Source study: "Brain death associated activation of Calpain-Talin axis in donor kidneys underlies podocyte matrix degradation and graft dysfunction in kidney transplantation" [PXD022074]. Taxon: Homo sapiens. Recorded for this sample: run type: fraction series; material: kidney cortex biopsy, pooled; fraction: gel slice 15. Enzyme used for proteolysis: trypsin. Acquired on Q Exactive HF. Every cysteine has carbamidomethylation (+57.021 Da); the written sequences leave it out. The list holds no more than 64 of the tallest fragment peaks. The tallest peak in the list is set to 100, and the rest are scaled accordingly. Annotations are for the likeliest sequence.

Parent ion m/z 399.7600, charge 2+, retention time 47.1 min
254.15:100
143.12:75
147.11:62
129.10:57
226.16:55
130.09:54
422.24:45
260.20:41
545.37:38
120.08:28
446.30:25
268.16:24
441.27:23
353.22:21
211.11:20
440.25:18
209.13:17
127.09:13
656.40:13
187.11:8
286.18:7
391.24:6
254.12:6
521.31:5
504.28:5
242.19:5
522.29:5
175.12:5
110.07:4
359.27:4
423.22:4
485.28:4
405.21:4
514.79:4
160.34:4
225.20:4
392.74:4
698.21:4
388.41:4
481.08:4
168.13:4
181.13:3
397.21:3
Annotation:
mz,ion
147.11,y1 +K
260.20,y2 +L
359.27,y3 +V
446.30,y4 +S
545.37,y5 +V
254.15,b2 +[Delta:H(2)C(2)]-VQ
353.22,b3 +V
440.25,b4 +S
129.10,y1-H2O
130.09,y1-NH3
242.19,y2-H2O
656.40,y6-NH3
422.24,b4-H2O
423.22,b4-NH3
521.31,b5-H2O
522.29,b5-NH3
226.16,a2
391.24,prec-NH3^2
187.11,internal VS
268.16,internal VSV-H2O
286.18,internal VSV
Leading candidate: [Delta:H(2)C(2)]-VQVSVLK
Confidence: fairly high, 90%
Theoretical neutral mass: 797.5011 Da
Error: +5.5 ppm
Matched intensity: 71%
Bonds covered: 5 of 6
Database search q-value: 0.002
Protein's organism: Homo sapiens
Order taken from the database: V1-Q2